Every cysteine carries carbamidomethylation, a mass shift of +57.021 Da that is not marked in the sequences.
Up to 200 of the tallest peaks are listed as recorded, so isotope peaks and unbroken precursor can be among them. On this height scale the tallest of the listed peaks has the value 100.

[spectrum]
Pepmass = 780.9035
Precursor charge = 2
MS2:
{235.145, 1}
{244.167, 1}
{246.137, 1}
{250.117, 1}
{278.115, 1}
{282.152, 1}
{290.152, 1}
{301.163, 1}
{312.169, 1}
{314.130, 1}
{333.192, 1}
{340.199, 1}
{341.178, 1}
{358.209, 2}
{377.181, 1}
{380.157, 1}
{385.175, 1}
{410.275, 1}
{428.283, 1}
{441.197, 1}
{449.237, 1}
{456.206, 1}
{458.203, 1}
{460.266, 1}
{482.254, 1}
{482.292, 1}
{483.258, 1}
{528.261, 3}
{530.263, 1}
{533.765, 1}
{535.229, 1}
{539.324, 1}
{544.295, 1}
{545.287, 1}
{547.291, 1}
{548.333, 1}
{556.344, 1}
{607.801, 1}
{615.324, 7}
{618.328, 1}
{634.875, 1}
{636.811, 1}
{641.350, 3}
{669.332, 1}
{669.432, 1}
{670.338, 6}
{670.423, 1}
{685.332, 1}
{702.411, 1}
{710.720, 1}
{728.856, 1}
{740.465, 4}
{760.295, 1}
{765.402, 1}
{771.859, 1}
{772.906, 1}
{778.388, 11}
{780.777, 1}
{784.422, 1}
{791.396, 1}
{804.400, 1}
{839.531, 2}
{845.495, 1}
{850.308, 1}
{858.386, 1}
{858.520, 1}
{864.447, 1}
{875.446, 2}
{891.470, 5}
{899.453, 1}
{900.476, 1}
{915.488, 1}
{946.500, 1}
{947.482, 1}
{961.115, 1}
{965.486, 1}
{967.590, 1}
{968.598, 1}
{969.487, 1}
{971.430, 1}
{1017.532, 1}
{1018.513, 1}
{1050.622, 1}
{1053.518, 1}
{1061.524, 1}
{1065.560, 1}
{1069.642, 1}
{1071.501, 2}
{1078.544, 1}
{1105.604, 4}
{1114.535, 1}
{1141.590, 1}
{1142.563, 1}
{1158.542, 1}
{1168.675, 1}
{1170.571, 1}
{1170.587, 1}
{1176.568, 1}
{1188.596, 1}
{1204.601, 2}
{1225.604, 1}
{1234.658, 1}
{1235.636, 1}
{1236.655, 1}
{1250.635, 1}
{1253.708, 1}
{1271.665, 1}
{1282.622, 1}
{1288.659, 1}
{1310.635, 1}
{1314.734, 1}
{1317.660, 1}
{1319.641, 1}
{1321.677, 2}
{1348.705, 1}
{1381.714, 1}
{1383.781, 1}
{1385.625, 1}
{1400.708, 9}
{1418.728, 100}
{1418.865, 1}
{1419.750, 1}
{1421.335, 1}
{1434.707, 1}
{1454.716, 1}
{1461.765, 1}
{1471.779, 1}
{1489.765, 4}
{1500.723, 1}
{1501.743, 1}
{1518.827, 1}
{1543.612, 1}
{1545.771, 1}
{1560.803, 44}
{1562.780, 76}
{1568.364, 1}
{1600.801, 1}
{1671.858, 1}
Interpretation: AAPSEK(+86.04)LYAWNPK
Assignment confidence: 90%
PTMs: hydroxyisobutyrylation on K6
Elemental formula: C73H109N17O21
Theoretical neutral mass: 1559.7984 Da
Precursor mass error: -3.8 ppm
Intensity explained: 56%
Bond coverage: 10 of 12
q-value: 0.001
Protein: Cytoplasmic aconitate hydratase (Aco1, P28271)
Location: 627-639
Species: Mus musculus
Precursor neutral mass: 1559.792 Da
Peptide ends: one end was not made by the enzyme
Order not fixed by the main ion series: S4-E5, P12-K13
Annotation:
244.17: y2
340.20: y3-H2O
341.18: y3-NH3
358.21: y3
456.21: b5
535.23: internal YAWN
544.30: internal SEK(+86.04)L
615.32: y5
641.35: internal PSEK(+86.04)L
670.34: b6
778.39: y6
891.47: y7
1017.53: b9
1105.60: y8
1321.68: y10
1400.71: y11-H2O
1418.73: y11
1489.77: y12
1560.80: p

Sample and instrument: The sample derives from Mus musculus. Sample details: material: kidney. The proteins were cleaved with trypsin. Spectrometer: timsTOF Pro. These are deconvoluted peaks, so an ion of higher charge, the precursor included, can appear at its 1+ m/z.